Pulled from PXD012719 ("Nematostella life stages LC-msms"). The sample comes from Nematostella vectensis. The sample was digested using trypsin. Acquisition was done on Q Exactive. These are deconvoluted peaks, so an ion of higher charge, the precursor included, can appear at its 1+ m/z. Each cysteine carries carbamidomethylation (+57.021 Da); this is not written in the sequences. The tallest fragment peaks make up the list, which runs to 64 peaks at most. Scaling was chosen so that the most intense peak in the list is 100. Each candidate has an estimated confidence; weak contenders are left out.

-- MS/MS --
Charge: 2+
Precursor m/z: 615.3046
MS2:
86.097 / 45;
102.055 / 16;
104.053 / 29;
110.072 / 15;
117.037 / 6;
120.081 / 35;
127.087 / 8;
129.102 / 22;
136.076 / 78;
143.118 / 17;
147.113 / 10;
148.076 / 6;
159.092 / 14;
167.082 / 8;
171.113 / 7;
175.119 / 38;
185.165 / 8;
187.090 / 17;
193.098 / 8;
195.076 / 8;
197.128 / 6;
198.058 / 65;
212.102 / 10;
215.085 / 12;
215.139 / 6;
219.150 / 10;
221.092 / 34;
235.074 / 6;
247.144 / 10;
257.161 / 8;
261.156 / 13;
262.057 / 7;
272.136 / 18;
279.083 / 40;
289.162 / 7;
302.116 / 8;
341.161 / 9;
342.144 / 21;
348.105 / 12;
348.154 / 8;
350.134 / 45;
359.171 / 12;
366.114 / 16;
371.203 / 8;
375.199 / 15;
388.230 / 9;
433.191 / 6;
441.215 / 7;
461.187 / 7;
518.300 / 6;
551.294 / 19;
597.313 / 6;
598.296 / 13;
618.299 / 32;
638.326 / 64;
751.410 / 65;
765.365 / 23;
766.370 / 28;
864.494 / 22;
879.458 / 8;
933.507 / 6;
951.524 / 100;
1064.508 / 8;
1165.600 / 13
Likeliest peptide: MM(+15.99)SLLSYVNR
Reliability: 0.80
Close rivals: M(+15.99)MSLLSYVNR [0.20]
The peaks do not settle the modification site.
Precursor neutral mass: 1228.595 Da
Identified fragments, assuming the first: imm. L/I = 86.097 | imm. M = 104.053 | imm. Y = 136.076 | y1+ = 175.119 | b2-CH4SO+ = 215.085 | int(M(+15.99)S) = 235.074 | y2-NH3+ = 272.136 | b2+ = 279.083 | y2+ = 289.162 | b3-CH4SO+ = 302.116 | b3-H2O+ = 348.105 | b3+ = 366.114 | y3-NH3+ = 371.203 | y3+ = 388.230 | b4-H2O+ = 461.187 | y4+ = 551.294 | y5+ = 638.326 | y6+ = 751.410 | y7+ = 864.494 | y8-H2O+ = 933.507 | y8+ = 951.524